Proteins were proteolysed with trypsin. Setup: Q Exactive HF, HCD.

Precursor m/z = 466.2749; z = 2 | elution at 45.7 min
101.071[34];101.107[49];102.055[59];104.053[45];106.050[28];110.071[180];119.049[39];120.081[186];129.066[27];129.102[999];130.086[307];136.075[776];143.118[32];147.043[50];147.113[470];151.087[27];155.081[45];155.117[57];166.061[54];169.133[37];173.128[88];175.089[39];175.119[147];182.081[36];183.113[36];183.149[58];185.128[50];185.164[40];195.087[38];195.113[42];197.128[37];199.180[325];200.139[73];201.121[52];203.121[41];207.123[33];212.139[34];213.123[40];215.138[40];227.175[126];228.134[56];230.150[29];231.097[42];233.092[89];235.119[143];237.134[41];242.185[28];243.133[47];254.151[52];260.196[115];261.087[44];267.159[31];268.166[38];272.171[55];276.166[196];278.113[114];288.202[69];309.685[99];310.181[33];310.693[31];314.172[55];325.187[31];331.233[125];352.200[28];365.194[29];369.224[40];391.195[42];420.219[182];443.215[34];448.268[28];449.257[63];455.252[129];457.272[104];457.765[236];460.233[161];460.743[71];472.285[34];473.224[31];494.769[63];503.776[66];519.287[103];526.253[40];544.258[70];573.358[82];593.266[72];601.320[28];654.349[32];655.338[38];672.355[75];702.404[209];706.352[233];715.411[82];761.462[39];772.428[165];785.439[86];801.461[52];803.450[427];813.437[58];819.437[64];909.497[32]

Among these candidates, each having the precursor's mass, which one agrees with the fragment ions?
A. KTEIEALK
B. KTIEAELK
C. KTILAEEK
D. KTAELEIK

The answer is KTEIEALK, option A.

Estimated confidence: 99%
Fragment annotation:
101.107	a1
102.055	immonium E
129.102	y1-H2O
130.086	y1-NH3
147.113	y1
212.139	b2-H2O
213.123	b2-NH3
230.150	b2
242.185	y2-H2O
260.196	y2
314.172	int(IEA)
331.233	y3
443.215	int(EIEA)
455.252	b4-NH3
457.272	p-H2O^2+
457.765	p-NH3^2+
473.224	int(TEIE)
573.358	y5
601.320	b5
654.349	b6-H2O
672.355	b6
702.404	y6
785.439	b7
803.450	y7